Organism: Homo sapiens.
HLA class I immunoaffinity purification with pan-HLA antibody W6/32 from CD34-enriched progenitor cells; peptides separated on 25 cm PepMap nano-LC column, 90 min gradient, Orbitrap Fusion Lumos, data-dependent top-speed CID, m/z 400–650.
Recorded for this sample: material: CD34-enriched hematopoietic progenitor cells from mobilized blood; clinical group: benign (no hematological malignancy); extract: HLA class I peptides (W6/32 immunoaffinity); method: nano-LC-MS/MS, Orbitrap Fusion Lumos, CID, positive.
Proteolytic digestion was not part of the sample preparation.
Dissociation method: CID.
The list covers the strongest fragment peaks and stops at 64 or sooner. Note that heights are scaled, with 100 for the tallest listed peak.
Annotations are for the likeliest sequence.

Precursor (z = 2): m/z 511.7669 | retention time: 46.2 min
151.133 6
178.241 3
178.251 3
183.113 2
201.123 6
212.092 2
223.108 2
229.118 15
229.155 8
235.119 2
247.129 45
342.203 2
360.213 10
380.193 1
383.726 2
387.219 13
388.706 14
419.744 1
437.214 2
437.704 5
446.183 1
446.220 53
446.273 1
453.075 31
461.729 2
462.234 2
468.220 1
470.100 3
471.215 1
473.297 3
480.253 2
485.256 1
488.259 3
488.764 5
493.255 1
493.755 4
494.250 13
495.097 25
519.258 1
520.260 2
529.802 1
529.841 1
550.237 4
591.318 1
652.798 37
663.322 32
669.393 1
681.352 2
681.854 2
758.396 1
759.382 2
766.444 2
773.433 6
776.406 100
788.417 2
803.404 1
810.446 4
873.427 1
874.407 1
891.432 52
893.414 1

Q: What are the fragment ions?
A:
247.129: y2
360.213: y3
473.297: y4
788.417: y7
235.119: b2
550.237: b5
663.322: b6
776.406: b7
388.706: b7(2+)
891.432: b8
446.220: b8(2+)
229.118: y2-18
342.203: y3-18
758.396: b7-18
759.382: b7-17
380.193: b7-17(2+)
873.427: b8-18
874.407: b8-17
437.214: b8-18(2+)
437.704: b8-17(2+)

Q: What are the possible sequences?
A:
1. HPNSNLLDL	very high, 99%

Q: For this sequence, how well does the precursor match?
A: Compared with the calculated m/z (511.7669), the error amounts to 0.0 ppm.

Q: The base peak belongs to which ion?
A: The ion b7 accounts for m/z 776.406: the first 7 residues (HPNSNLL), charge 1+.